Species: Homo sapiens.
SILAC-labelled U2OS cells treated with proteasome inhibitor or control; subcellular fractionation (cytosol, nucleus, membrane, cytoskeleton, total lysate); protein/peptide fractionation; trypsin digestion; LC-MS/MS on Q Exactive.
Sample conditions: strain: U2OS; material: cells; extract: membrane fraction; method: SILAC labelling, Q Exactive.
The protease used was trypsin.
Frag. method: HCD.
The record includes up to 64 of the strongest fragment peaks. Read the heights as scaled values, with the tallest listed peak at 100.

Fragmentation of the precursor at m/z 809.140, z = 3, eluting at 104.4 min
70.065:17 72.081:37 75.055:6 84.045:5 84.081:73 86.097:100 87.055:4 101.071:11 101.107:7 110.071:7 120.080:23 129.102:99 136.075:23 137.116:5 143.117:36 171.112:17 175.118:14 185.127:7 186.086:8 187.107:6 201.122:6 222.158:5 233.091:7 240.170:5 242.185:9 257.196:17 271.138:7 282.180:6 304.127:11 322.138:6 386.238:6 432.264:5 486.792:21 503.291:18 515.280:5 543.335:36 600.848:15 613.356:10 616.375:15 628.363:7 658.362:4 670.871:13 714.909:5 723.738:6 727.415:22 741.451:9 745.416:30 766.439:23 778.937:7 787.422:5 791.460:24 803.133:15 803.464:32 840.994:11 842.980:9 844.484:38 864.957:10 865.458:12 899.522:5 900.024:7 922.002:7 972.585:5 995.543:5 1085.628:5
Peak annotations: 175.12 -> y1 +R, 503.29 -> y4 +SQL, 616.38 -> y5 +L, 745.42 -> y6 +E, 844.48 -> y7 +V, 972.59 -> y8 +K, 486.79 -> y8 2+, 543.34 -> y9 2+ +L, 600.85 -> y10 2+ +D, 658.36 -> y11 2+ +D, 714.91 -> y12 2+ +L, 778.94 -> y13 2+ +Q, 842.98 -> y14 2+ +K, 899.52 -> y15 2+ +L, 723.74 -> y18 3+ +EEL, 766.44 -> y19 3+ +K, 257.20 -> b2 +KK, 129.10 -> b2 2+, 386.24 -> b3 +E, 515.28 -> b4 +E, 628.36 -> b5 +L, 741.45 -> b6 +L, 613.36 -> b10 2+, 670.87 -> b11 2+ +D, 727.42 -> b12 2+ +L, 791.46 -> b13 2+ +K, 840.99 -> b14 2+ +V, 240.17 -> b2-NH3, 101.11 -> a1, 803.13 -> p-H2O 3+, 803.46 -> p-NH3 3+, 201.12 -> int LS, 242.19 -> int LK, 72.08 -> V immonium, 84.05 -> E-H2O immonium, 84.08 -> K-NH3 immonium, 86.10 -> L/I immonium, 101.07 -> Q immonium, 900.02 -> y15 2+ isotope
Proposed peptides:
1) KKEELLKQLDDLKVELSQLR (confident)
PTMs: none
Elemental formula: C107H189N29O34
Theoretical neutral mass: 2424.3952 Da
Share of listed intensity explained: 76%
Protein: Large ribosomal subunit protein uL29 (RPL35, P42766)
Measured neutral mass: 2424.398 Da
Residues whose order the peaks leave open: S17-L19